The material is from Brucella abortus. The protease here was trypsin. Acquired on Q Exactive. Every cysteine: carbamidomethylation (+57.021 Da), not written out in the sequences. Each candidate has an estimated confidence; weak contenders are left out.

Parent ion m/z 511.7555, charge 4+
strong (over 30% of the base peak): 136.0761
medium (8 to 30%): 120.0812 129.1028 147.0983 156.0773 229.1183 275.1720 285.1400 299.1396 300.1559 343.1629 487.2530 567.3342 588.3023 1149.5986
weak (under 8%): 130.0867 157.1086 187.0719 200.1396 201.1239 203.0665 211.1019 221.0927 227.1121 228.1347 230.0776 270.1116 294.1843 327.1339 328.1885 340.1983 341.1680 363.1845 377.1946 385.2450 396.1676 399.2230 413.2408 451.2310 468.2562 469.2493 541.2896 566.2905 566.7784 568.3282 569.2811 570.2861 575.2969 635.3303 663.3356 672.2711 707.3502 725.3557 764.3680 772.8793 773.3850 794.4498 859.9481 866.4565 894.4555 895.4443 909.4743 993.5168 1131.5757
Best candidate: YYGVQFHPEVVHTPDGAK
Match confidence: fairly confident
Intensity explained: 64%; Cleavages seen: 6 of 17; Taxon: Brucella abortus
What each peak is:
120.0812 → immonium F
129.1028 → y1-H2O
130.0867 → y1-NH3
136.0761 → immonium Y
200.1396 → y2-H2O
201.1239 → y2-NH3
221.0927 → YG internal
228.1347 → VQ internal
229.1183 → EV internal
270.1116 → PDG internal
275.1720 → y3
299.1396 → a2
327.1339 → b2
328.1885 → EVV internal
363.1845 → y7^2+
469.2493 → y5-H2O
487.2530 → y5
566.2905 → y11-H2O^2+
566.7784 → y11-NH3^2+
570.2861 → y6-H2O
575.2969 → y11^2+
588.3023 → y6
707.3502 → y7-H2O
725.3557 → y7
772.8793 → y14-NH3^2+
773.3850 → y14-NH3^2+ 13C
1131.5757 → y11-H2O
1149.5986 → y11